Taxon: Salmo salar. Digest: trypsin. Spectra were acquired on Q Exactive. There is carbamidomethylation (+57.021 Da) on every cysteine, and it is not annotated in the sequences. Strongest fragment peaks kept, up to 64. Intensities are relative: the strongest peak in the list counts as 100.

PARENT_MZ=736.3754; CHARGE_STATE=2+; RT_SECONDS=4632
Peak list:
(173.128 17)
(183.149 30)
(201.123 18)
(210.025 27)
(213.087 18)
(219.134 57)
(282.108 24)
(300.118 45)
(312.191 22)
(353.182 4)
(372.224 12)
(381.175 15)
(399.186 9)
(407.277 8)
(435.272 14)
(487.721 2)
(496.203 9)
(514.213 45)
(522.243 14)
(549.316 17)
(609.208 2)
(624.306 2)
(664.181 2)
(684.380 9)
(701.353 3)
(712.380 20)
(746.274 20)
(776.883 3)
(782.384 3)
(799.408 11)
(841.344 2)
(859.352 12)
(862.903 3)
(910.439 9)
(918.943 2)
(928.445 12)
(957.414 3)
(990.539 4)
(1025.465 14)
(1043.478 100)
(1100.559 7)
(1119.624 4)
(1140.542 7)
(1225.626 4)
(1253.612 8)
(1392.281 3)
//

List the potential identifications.
AILHNYSEDPITV, very high, 99%

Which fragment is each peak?
201.123	y2-H2O
213.087	internal-DP
219.134	y2
312.191	internal-PIT
407.277	a4
435.272	b4
522.243	b9++
549.316	b5
684.380	a6
712.380	b6
782.384	b7-NH3
799.408	b7
910.439	b8-H2O
928.445	b8
1025.465	b9-H2O
1043.478	b9
1140.542	b10
1225.626	a11
1253.612	b11

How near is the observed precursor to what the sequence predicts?
The expected m/z is 736.3750, making the error +0.5 ppm.

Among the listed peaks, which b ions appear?
b4, b5, b6, b7, b8, b9, b10 and b11.